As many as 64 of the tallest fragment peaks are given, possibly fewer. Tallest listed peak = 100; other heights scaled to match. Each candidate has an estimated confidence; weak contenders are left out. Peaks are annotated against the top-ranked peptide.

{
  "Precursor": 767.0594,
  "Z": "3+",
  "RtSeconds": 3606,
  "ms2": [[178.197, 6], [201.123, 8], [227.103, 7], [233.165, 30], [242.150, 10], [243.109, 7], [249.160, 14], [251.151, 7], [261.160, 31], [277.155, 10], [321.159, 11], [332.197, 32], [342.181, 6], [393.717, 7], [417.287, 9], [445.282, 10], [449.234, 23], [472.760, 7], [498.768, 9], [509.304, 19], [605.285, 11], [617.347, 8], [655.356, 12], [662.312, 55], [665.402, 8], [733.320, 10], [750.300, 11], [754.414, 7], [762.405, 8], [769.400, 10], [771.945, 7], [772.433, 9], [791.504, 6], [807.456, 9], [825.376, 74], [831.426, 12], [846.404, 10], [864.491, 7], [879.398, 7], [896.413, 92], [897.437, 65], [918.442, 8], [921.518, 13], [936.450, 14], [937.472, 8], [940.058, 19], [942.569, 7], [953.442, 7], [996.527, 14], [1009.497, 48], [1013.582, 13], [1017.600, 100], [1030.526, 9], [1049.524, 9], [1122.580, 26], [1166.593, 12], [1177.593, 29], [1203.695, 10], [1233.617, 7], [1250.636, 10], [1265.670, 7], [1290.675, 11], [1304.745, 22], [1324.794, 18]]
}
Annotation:
ion	m/z
y5	605.285
y6 +G	662.312
y7 +Y	825.376
y8 +A	896.413
y9 +L	1009.497
y10 +L	1122.580
y11 +Q	1250.636
b2 +FL	261.160
b3 +A	332.197
b4 +I	445.282
b7 +TTD	762.405
b8 +C(pam)	936.450
b10 +LQ	1177.593
b11 +L	1290.675
y11-NH3	1233.617
b8-H2O	918.442
a2	233.165
a4	417.287
int LQ	242.150
int NQ	243.109
First choice: FLAITTDC(pam)LQLLAYGNQESK
Conf.: possible, 45%
Also possible: FLAITTDC(pam)LQILAYGNQESK, possible, 45%
Neutral mass: 2298.156 Da

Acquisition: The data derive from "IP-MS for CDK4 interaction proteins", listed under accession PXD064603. Sampled organism(s): Homo sapiens. Sample details: strain: HEK-293T; material: cells; genotype: Flag empty vector; treatment: anti-Flag immunoprecipitation; time: 48 h after transfection; extract: Flag M2-agarose pull-down, SDS-PAGE. Enzymatic digestion was performed using trypsin. The instrument in this experiment was Orbitrap Fusion Lumos; ions were fragmented by HCD.